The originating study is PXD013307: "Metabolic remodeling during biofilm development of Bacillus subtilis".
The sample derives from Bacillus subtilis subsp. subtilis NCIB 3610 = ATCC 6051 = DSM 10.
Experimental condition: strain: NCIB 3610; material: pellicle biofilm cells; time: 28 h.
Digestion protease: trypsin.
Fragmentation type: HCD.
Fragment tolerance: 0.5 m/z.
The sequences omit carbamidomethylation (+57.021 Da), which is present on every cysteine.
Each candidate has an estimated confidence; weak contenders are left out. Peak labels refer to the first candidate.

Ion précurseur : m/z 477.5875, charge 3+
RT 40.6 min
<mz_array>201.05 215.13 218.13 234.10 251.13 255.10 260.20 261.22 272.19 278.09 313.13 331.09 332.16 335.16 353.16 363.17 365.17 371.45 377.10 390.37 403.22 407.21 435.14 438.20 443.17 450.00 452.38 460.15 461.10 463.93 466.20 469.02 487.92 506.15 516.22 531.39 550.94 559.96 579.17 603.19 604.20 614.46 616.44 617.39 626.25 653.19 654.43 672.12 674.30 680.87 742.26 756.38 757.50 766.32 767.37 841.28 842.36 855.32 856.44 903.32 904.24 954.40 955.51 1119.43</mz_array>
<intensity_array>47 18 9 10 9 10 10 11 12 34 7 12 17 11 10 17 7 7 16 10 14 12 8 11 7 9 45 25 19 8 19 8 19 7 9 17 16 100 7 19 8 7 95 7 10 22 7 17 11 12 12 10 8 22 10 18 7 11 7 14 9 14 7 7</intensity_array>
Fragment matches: y4 (516.22), y5 +S (603.19), y6 +A (674.30), y10^2+ (559.96), b3 +AIQ (313.13), b6 +LAE (626.25), y2-17 (272.19), y3 or y7^2+ (403.22), y5 isotope (604.20)
First choice: AIQLAEMASINNR (0.95)
PTMs: none; Chemical formula: C59H103N19O20S; Monoisotopic mass: 1429.7347 Da; Intensity explained: 19%; Backbone bonds with an ion: 5 of 12; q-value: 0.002; Source protein: NAD kinase 1 (ppnKA, O31612); Residues: 178-190; Protein's organism: Bacillus subtilis; Observed mass: 1429.741 Da; Order taken from the database: A1-Q3, L4-E6, I10-R13